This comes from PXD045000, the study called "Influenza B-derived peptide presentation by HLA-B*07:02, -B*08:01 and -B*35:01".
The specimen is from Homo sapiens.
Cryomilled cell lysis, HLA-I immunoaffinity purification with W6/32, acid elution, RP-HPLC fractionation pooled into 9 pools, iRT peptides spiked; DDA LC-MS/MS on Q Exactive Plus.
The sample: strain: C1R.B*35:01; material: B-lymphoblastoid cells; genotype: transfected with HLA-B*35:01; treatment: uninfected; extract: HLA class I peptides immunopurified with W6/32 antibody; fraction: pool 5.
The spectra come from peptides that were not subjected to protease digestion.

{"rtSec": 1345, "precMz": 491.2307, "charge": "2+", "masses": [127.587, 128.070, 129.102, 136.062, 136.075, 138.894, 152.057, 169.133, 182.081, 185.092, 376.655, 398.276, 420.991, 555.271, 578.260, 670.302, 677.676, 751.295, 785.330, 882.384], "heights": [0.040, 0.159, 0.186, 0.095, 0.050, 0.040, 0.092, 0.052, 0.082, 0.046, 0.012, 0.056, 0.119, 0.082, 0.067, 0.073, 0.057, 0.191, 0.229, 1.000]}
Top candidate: VPDDAKSSY, probability 0.99
Precursor error: +1.8 ppm | Explained intensity: 58% | From protein: FHF complex subunit HOOK interacting protein 2A (FHIP2A, Q5W0V3) | Protein's organism: Homo sapiens | Observed mass: 980.447 Da | Order taken from the database: A5-S8
Assignments: 882.384 is y8+; 785.330 is y7+; 182.081 is y1+; 555.271 is y5+; 670.302 is y6+; 169.133 is a2+; 136.075 is imm Y